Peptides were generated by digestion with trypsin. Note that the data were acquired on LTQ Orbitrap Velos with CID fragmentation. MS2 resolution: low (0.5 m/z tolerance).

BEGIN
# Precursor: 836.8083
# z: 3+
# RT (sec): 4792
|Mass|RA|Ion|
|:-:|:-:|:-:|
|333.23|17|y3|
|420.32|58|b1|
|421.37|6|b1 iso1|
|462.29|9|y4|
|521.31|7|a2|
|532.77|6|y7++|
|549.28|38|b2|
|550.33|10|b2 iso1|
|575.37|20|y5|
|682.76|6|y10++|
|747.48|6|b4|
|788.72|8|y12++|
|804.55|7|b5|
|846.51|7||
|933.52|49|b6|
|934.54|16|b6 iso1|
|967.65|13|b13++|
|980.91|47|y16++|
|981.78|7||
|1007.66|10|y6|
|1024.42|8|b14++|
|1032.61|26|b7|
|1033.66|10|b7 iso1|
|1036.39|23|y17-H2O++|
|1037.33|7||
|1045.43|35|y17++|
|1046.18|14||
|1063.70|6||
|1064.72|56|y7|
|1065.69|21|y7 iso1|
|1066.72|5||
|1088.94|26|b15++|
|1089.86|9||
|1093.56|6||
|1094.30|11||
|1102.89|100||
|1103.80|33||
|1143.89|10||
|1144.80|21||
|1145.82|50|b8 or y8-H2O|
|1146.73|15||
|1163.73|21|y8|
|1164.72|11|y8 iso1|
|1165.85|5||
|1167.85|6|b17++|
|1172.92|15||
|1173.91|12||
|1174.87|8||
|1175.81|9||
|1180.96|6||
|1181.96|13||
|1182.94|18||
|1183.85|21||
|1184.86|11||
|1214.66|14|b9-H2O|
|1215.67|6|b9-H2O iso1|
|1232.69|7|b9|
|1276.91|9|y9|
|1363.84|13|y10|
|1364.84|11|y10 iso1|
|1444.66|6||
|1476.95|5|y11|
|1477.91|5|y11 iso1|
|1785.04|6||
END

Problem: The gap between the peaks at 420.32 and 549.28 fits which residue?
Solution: The residue matching the gap of 128.96 is glutamate (E), residue mass 129.04.

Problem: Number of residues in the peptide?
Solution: Its length is 18 residues.

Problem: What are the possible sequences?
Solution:
#1 [iTRAQ8plex]-DEPTGEVLSLVGK[iTRAQ8plex]LEGTR (confident, 99%)

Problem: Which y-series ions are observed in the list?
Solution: y3, y4, y5, y6, y7, y8, y9, y10, y11, y12, y16 and y17.

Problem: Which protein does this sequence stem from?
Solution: U5 small nuclear ribonucleoprotein 200 kDa helicase (Snrnp200, F1LNJ2, Rattus norvegicus), residues 34 to 51 (shared; other genes: 1).